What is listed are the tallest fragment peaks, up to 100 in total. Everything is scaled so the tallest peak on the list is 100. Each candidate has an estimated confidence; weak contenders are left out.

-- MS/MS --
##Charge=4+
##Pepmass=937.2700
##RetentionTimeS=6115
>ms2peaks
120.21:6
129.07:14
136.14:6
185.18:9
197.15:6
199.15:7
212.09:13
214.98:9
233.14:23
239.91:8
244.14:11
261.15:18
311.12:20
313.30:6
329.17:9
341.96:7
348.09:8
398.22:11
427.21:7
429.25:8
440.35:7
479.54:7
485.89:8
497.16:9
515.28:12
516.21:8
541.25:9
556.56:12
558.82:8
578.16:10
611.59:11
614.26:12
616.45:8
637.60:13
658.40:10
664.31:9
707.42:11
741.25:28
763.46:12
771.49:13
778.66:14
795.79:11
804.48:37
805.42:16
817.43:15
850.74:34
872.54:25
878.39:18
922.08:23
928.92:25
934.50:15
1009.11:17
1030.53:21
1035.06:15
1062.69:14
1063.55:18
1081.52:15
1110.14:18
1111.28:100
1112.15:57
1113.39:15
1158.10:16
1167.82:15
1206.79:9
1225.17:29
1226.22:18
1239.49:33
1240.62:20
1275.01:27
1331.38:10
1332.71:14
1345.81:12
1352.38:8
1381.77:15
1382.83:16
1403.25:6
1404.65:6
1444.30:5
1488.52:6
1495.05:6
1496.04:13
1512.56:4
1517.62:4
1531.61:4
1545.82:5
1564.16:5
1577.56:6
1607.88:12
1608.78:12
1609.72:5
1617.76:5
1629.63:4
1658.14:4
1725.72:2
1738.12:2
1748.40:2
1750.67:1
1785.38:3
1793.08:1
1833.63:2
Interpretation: IFSPNVVNLTLVDLPGMTKVPVGDQPKDIEIQIR - 0.99
Formula: C169H281N43O50S; Calculated mass: 3745.0488 Da; Intensity explained: 35%; Bonds covered: 12 of 33; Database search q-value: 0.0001; Precursor neutral mass: 3745.051 Da; Order not fixed by the main ion series: I1-F2, P4-V7, N8-L9, D13-L14, G16-V20, P21-D24, Q25-D28, I29-R34
Annotated peaks:
mz,ion
233.14,a2
261.15,b2
348.09,b3
427.21,b4-H2O
541.25,b5-H2O
658.40,y5 or b6
741.25,y20^3
763.46,b14^2
771.49,y6
804.48,y14^2
1062.69,y19^2
1111.28,y20^2 or y9
1167.82,y21^2 or b22^2
1225.17,y22^2
1239.49,y10
1240.62,y10 isotope
1275.01,y23^2
1331.38,y24^2
1381.77,y25^2
1488.52,b28^2
1495.05,y27^2
1607.88,y14
1608.78,y14 isotope

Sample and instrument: Organism: Xenopus laevis. Sample details: material: egg extract; extract: biotinylated H3.3 N-terminal tail peptide pull-down, streptavidin beads. Protein cleavage by trypsin. The measurements used Orbitrap Fusion as the mass spectrometer and HCD for fragmentation. MS2 resolution: low (0.5 m/z tolerance).